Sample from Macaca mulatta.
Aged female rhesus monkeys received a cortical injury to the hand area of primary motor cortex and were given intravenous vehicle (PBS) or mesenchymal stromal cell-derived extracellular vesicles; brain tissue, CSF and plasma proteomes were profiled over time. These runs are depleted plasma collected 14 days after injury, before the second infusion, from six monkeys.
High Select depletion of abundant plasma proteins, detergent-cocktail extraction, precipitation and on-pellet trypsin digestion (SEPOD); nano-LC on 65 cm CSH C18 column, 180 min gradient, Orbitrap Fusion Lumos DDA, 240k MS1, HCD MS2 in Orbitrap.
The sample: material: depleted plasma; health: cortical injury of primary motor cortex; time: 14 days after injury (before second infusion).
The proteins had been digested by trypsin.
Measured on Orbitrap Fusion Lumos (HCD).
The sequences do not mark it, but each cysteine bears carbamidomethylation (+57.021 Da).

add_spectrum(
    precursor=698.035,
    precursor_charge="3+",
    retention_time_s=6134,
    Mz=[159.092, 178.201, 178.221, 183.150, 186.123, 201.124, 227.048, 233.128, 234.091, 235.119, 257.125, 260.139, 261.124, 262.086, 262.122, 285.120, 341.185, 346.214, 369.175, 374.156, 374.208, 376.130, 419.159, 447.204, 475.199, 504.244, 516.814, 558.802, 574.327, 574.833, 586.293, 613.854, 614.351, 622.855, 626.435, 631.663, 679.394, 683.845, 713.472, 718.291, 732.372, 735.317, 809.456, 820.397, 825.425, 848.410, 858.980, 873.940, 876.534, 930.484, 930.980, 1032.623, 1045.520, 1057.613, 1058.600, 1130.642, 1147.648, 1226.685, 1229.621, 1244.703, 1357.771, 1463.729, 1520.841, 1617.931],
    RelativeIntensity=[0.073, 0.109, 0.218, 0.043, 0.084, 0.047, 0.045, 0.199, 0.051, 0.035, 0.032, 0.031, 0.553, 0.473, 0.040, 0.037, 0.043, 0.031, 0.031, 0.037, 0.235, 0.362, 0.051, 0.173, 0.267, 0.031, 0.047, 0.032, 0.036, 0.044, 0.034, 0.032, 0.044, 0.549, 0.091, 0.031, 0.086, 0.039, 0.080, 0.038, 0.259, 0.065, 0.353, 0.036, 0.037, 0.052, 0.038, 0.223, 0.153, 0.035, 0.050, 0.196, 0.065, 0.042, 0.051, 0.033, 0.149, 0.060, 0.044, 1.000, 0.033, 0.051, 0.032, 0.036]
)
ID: TCNVPYIPN(deam)GVYSPLRIK (prob. 99%)
Modifications: deamidation on N9
Elemental formula: C95H150N24O27S
Cleavages seen: 11 of 17
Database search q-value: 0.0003
Precursor neutral mass: 2091.083 Da
Order not shown by the fragments: T1-C2, G10-V11, P14-K18
Labelled peaks: 626.435 y5; 713.472 y6; 876.534 y7; 1032.623 y9; 516.814 y9++; 1147.648 y10; 574.327 y10++; 1244.703 y11; 622.855 y11++; 1357.771 y12; 679.394 y12++; 1520.841 y13; 809.456 y14++; 858.980 y15++; 262.086 b2; 376.130 b3; 475.199 b4; 735.317 b6; 848.410 b7; 1130.642 y10-NH3; 1226.685 y11-H2O; 613.854 y11-H2O++; 614.351 y11-NH3++; 718.291 b6-NH3; 234.091 a2; 447.204 a4; 233.128 int(PY-CO); 261.124 int(PY); 369.175 int(PN(deam)GV); 374.208 int(PYI); 586.293 int(PYIPN(deam)); 574.833 y10++ isotope